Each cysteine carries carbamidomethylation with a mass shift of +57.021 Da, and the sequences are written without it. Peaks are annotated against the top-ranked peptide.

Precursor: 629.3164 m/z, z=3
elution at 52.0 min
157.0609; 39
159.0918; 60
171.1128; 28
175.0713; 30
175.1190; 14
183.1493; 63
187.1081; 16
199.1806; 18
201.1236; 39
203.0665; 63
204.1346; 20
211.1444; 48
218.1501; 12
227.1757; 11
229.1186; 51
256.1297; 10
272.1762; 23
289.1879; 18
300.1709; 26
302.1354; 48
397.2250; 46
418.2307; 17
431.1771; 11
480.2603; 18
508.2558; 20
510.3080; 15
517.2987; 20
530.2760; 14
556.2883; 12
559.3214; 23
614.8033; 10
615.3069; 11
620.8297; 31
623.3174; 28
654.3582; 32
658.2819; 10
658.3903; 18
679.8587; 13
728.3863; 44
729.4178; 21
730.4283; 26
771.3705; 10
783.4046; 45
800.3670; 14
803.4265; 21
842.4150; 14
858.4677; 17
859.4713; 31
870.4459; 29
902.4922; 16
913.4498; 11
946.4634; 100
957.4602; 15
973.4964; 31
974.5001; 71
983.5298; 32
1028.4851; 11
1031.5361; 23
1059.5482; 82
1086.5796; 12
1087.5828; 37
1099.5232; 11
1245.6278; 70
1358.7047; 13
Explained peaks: 218.1501 y2+; 289.1879 y3+; 418.2307 y4+; 517.2987 y5+; 654.3582 y6+; 783.4046 y7+; 946.4634 y8+; 1059.5482 y9+; 530.2760 y9++; 1245.6278 y10+; 623.3174 y10++; 1358.7047 y11+; 679.8587 y11++; 728.3863 y12++; 203.0665 b2+; 302.1354 b3+; 431.1771 b4+; 201.1236 y2-NH3+; 614.8033 y10-NH3++; 175.0713 a2+; 183.1493 internal PL-CO; 211.1444 internal PL; 229.1186 internal VE; 272.1762 internal LW-CO; 300.1709 internal LW; 397.2250 internal PLW; 510.3080 internal PLWL; 159.0918 W immonium; 615.3069 y10-NH3++ isotope
First choice: SDVEPLWLYEHVEAAK
Confidence: firm
Modified residues: none
Monoisotopic mass: 1884.9258 Da
Explained intensity: 59%
Backbone bonds with an ion: 13 of 15
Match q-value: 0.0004

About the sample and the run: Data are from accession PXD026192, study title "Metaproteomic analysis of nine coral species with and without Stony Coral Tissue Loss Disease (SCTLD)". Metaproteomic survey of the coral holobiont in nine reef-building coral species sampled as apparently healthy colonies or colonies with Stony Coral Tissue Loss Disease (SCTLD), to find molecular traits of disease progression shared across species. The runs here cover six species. Conditions of this sample: organism: Meandrina meandrites; material: coral nubbin (tissue with skeleton). Proteolysis: trypsin. Data acquired on Orbitrap Fusion Lumos.